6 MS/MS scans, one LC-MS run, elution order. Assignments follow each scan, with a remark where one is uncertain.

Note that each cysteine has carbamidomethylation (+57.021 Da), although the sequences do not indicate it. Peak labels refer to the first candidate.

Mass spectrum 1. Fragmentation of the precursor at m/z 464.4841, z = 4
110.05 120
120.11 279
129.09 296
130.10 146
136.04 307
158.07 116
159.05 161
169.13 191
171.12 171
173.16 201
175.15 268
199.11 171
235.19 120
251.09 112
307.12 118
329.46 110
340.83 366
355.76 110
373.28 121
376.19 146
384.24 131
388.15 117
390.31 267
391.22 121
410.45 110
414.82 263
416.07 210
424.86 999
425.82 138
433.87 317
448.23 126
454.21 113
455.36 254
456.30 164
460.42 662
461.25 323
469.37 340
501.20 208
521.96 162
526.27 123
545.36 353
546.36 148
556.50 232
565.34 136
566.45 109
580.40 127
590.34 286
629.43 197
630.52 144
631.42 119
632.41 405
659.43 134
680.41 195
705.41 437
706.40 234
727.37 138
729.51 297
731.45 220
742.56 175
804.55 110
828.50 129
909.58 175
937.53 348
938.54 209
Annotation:
ion	m/z
b8-H2O^2	424.86
y6	705.41
b6^2	340.83
b9	937.53
b9^2	469.37
b8^2	433.87
y5	590.34
y1	175.15
y3	390.31
y6 13C	706.40
b9 13C	938.54
b6	680.41
b5	565.34
y3-NH3	373.28
H immonium	110.05
y7	804.55
Possible sequences:
  ARHEADVSAIVDEANTR at M+1 (prob. 99%)
Chemical formula: C75H124N26O29 | Calculated mass: 1852.9028 Da | Observed mass: 1853.907 Da (M+1 peak)

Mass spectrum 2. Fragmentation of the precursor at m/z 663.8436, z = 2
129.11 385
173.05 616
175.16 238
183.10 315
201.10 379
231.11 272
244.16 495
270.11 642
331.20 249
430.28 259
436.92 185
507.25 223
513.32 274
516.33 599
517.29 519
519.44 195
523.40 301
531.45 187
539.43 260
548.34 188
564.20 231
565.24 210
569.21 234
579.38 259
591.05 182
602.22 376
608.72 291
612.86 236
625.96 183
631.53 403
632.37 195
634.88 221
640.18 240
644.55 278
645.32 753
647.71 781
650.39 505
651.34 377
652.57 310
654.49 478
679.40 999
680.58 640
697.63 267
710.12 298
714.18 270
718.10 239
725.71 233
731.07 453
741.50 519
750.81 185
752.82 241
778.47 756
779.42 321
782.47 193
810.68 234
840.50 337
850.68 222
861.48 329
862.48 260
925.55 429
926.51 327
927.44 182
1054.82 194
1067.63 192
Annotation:
ion	m/z
y6	679.40
y7	778.47
b3-H2O	270.11
a2	173.05
y5	516.33
y2	244.16
p-H2O^2	654.49
y8	925.55
y1-H2O	129.11
b2	201.10
y8 13C	926.51
y7 13C	779.42
b2-H2O	183.10
y3	331.20
b5	548.34
Possible sequences:
  LSSLM[+15.9949]VYGQSPK at M+1 (prob. 99%)
Chemical formula: C58H96N14O19S | Calculated mass: 1324.6697 Da | Observed mass: 1325.673 Da (M+1 peak)

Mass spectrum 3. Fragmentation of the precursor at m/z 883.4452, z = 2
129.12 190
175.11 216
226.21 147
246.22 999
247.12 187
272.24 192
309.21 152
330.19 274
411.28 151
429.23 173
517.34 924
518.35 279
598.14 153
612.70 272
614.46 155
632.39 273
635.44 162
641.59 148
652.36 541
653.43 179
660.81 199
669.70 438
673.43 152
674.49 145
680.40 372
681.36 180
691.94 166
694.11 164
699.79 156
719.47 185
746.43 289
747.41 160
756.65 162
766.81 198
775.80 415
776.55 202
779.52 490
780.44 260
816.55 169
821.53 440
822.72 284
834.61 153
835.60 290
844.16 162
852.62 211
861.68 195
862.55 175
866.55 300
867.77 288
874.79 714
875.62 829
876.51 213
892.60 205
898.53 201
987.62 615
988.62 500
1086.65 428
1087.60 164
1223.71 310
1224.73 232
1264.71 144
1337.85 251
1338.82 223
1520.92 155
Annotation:
ion	m/z
y2	246.22
y5	517.34
p-H2O^2	874.79
y9	987.62
a6	652.36
b7	779.52
y12^2	669.70
y10	1086.65
y14^2	775.80
b6	680.40
y11	1223.71
y7	746.43
y5 13C	518.35
b3	330.19
y6	632.39
b7 13C	780.44
y12	1337.85
y11 13C	1224.73
y12 13C	1338.82
y1	175.11
b8	892.60
b6 13C	681.36
b4	429.23
y10 13C	1087.60
y7 13C	747.41
b14	1520.92
y6-H2O	614.46
b4-H2O	411.28
Possible sequences:
  TDIVNHVLQNN[+0.9840]GVDAR (prob. 95%)
Chemical formula: C73H120N24O27 | Calculated mass: 1764.8755 Da | Mass error: +0.2 ppm | Observed mass: 1764.876 Da

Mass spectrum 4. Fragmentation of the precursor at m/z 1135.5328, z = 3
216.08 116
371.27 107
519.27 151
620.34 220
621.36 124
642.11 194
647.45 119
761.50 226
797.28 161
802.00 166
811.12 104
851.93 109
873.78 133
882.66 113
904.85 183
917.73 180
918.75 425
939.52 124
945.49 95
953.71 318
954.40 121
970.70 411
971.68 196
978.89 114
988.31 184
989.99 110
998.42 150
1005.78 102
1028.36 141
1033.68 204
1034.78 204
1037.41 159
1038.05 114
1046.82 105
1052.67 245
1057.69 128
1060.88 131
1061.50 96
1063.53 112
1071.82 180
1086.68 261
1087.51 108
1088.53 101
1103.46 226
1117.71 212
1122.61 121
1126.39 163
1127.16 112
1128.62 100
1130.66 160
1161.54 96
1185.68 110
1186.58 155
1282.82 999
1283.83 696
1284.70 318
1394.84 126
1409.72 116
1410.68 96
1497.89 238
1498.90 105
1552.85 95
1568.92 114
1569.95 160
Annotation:
ion	m/z
y13	1282.82
y13 13C	1283.83
y9	970.70
b19^2	953.71
y15	1497.89
b9	1033.68
y9 13C	971.68
y13^2	642.11
y5	519.27
y8 or b17-H2O^2	873.78
y10	1057.69
y6	647.45
b2	216.08
y16	1568.92
b17^2	882.66
y32^3	1063.53
y12 or y25^2	1185.68
y15 13C	1498.90
y11	1128.62
b11	1161.54
Possible sequences:
  SQGGQQYFHGAYSHASGAASQPGASPLLQGGTER at M+2 (prob. 75%)
  SQGGQQYFHGAYSHASGAASQ[+0.9840]PGASPLLQGGTER at M+1 (prob. 10%)
The extra dalton could be deamidation or an isotope peak.
Observed mass: 3403.577 Da (M+2 peak)

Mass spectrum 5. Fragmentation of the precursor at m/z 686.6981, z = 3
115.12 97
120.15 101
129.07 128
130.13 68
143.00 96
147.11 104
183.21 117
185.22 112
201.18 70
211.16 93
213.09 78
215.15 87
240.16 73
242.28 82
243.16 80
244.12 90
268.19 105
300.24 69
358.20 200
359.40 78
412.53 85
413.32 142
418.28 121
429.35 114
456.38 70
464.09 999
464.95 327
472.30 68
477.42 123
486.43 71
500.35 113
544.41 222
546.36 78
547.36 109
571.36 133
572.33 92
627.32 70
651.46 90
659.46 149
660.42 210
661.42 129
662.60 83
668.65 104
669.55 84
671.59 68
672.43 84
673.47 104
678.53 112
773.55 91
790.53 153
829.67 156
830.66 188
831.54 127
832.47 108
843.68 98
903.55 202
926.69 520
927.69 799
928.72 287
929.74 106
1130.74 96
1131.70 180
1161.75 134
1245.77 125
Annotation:
ion	m/z
y9	927.69
y9 13C	928.72
y6	660.42
y8	830.66
b11	1131.70
b6	571.36
y8 13C	831.54
y4	418.28
b5	500.35
y5	547.36
y1	147.11
F immonium	120.15
a2	115.12
b2	143.00
y7	773.55
y2-H2O	242.28
b3	240.16
y3-NH3	300.24
a5	472.30
Possible sequences:
  AAPLFADQSTEPGLLQ[+0.9840]TGIK (prob. 90%)
Chemical formula: C92H148N22O31 | Calculated mass: 2057.0681 Da | Mass error: +2.1 ppm | Observed mass: 2057.072 Da

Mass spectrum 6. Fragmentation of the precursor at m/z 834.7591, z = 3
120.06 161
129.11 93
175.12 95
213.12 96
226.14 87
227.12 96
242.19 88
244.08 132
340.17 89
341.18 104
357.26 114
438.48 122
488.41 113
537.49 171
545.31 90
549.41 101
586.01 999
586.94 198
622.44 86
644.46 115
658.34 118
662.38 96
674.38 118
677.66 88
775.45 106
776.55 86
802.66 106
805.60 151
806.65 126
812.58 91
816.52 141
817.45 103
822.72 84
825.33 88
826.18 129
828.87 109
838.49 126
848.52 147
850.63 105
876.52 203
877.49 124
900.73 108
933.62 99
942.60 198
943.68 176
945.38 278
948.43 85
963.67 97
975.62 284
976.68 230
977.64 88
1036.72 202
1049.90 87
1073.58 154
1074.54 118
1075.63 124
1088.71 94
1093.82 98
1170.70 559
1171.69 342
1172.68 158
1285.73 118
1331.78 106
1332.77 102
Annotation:
ion	m/z
y10^2	586.01
y10	1170.70
y10 13C	1171.69
b9	975.62
b8	876.52
y18^2	1036.72
y9^2	537.49
F immonium	120.06
y9	1073.58
b7	805.60
y7	848.52
b8 13C	877.49
y9 13C	1074.54
y11	1285.73
b6	658.34
y6-H2O	644.46
b9^2	488.41
b12	1331.78
b12 13C	1332.77
y5	549.41
y6	662.38
b10	1088.71
b5	545.31
Possible sequences:
  AETKDLFAVLQDPPQWLTDGEK at M+1 (prob. 99%)
Chemical formula: C113H173N27O37 | Calculated mass: 2500.2486 Da | Observed mass: 2501.255 Da (M+1 peak)

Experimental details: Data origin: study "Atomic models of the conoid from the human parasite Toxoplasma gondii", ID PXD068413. Sample species: Toxoplasma gondii. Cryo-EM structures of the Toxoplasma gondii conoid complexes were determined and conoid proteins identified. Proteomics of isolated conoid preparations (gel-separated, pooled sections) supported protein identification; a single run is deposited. Peptides were produced with trypsin as the protease. The mass spectrometer used for acquisition was Orbitrap Eclipse. Fragment tolerance: 0.5 m/z.